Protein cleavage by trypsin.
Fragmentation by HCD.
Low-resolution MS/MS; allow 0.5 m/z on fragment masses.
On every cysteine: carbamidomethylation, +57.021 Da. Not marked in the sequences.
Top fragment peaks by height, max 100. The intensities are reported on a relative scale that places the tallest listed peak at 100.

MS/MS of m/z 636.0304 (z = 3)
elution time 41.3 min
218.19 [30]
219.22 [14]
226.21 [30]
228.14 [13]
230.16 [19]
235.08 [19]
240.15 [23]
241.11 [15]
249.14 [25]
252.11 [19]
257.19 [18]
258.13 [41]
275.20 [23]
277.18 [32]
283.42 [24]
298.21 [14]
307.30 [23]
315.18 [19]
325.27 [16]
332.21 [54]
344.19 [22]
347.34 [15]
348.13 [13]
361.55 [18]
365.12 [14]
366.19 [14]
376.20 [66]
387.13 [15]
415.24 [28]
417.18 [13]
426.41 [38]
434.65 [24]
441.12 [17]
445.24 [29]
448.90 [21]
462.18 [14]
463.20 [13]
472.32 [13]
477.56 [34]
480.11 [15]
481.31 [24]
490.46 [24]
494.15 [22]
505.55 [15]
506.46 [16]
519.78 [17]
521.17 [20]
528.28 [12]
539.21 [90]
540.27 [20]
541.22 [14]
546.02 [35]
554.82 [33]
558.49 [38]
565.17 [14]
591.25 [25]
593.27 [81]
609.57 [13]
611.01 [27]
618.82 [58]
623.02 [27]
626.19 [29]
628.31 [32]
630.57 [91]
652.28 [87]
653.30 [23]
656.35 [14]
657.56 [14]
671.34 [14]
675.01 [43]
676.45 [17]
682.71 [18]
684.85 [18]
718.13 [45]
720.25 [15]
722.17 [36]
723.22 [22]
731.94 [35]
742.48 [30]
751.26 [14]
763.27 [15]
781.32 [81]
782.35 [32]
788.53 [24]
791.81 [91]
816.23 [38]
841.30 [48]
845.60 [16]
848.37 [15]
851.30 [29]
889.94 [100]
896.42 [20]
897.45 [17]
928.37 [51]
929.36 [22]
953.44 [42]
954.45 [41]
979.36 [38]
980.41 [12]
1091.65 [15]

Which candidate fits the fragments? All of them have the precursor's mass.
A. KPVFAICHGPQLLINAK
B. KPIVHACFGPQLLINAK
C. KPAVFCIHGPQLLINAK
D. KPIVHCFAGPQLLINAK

The answer is A. b and y ions matched: 24 for A, 17 for B, 18 for C and 16 for D.

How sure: almost certain
Identified fragments:
889.94	y16++
791.81	y14++
618.82	b11++
332.21	y3
841.30	y15++
718.13	y13++
675.01	b12++
953.44	y9 or b8
558.49	y5
816.23	b7
546.02	y10++
477.56	y9++ or b8++
218.19	y2
226.21	b2
445.24	y4
448.90	y8++
896.42	y8
325.27	b3
671.34	y6
656.35	b6
472.32	b4